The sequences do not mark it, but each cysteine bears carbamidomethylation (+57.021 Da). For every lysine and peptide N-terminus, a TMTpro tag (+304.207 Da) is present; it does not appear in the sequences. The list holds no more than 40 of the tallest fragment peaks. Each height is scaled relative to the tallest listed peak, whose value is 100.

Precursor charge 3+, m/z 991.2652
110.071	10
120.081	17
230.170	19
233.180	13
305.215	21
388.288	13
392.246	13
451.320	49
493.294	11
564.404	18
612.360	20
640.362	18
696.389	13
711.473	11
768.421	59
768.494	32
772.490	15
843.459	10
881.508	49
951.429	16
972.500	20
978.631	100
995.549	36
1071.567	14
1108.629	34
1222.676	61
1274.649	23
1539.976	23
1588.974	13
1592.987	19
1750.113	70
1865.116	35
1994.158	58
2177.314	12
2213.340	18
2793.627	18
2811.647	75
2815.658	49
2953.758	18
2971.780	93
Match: STFQINLNPLKEPLGFIK (confidence 0.99)
Modifications: only the fixed ones; Molecular formula: C121[13C]21H230N26[15N]6O35; Precursor error: +0.3 ppm; Precursor neutral mass: 2970.774 Da
Marked peaks:
110.071	10 ?
120.081	17 Imm-F
230.170	19 ?
233.180	13 ?
305.215	21 tag ion
388.288	13 ?
392.246	13 b_1
451.320	49 y_1
493.294	11 b_2
564.404	18 y_2
612.360	20 ?
640.362	18 b_3
696.389	13 ?
711.473	11 y_3
768.421	59 b_4
768.494	32 y_4
772.490	15 int. PLKE
843.459	10 ?
881.508	49 b_5
951.429	16 ?
972.500	20 ?
978.631	100 y_6
995.549	36 b_6
1071.567	14 ?
1108.629	34 b_7
1222.676	61 b_8
1274.649	23 ?
1539.976	23 y_8
1588.974	13 ?
1592.987	19 ?
1750.113	70 y_10
1865.116	35 b_11
1994.158	58 b_12
2177.314	12 ?
2213.340	18 ?
2793.627	18 ?
2811.647	75 ?
2815.658	49 ?
2953.758	18 ?
2971.780	93 parent

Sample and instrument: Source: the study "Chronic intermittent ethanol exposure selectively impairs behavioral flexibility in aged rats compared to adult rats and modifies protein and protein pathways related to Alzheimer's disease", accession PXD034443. Biological source: Rattus norvegicus. The proteins underwent trypsin digestion. Data acquired on Q Exactive HF.